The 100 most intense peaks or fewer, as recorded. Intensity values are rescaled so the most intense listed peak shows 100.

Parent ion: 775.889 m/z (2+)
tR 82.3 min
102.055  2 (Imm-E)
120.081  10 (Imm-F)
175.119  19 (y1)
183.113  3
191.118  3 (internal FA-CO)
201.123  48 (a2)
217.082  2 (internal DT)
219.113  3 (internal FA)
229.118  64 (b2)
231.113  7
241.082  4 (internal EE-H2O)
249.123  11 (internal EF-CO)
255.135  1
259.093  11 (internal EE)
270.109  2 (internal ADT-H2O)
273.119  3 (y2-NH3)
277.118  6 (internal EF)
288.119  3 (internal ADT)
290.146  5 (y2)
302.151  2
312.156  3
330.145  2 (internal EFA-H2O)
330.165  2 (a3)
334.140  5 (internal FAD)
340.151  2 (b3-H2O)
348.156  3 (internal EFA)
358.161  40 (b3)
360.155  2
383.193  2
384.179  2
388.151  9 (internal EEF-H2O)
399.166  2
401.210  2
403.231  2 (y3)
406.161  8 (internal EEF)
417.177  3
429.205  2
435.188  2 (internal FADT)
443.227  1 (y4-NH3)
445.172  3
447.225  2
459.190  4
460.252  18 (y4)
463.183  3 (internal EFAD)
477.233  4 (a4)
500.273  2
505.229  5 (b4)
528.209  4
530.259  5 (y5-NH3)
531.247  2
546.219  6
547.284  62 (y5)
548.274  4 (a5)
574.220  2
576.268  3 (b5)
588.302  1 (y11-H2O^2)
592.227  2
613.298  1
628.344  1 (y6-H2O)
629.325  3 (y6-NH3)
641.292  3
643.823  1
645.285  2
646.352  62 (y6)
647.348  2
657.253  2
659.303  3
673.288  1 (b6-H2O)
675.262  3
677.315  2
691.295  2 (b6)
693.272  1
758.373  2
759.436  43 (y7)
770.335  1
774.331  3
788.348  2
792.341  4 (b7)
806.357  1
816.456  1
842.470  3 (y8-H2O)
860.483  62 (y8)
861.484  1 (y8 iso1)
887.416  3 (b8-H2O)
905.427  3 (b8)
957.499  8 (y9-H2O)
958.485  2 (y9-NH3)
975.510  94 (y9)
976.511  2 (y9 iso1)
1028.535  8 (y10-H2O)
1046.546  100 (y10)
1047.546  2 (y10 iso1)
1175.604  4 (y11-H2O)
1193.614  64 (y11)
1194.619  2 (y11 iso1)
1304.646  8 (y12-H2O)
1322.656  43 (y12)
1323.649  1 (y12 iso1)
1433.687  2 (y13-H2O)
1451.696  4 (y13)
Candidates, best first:
- VEEFADTLVSGLDR | very strong, 99%
PTMs: none | Molecular formula: C67H107N17O25 | Share of listed intensity explained: 91% | Species: Pisum sativum | Order not fixed by the main ion series: none

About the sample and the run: Organism: Lathyrus oleraceus. Experimental condition: material: chloroplast membrane fraction; extract: sucrose gradient membrane fraction, in-gel tryptic digest. Digestion was done with trypsin. The experiment used Orbitrap Eclipse as its mass spectrometer.